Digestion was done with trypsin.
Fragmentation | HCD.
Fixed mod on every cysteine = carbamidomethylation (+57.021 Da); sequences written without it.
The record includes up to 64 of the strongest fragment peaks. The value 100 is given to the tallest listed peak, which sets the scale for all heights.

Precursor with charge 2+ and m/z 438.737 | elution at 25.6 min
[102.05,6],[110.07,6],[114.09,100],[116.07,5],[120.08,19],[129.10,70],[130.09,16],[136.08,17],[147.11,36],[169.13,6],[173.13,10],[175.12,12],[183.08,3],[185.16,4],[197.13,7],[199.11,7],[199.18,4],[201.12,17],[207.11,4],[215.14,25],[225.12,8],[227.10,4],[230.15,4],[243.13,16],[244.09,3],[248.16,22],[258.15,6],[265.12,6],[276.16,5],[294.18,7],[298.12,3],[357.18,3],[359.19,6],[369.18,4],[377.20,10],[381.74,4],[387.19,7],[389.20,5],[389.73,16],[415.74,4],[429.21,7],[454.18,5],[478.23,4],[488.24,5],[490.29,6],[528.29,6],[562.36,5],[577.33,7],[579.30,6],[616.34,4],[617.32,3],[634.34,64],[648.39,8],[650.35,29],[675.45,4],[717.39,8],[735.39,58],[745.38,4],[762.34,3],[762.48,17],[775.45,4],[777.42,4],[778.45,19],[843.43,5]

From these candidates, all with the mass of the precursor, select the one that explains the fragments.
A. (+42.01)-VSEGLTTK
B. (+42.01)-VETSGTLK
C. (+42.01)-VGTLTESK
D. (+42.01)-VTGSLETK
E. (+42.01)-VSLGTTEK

D, i.e. (+42.01)-VTGSLETK. b and y ion matches: 3 for A, 2 for B, 4 for C, 8 for D and 4 for E.

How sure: 0.99
Peak labels:
  102.05 immonium E
  114.09 a1
  129.10 y1-H2O
  130.09 y1-NH3
  147.11 y1
  173.13 int SL-CO
  201.12 int SL
  215.14 a2
  225.12 b2-H2O
  230.15 y2-H2O
  243.13 b2
  248.16 y2
  258.15 int GSL
  359.19 y3-H2O
  369.18 b4-H2O
  377.20 y3
  387.19 b4
  490.29 y4
  634.34 y6
  735.39 y7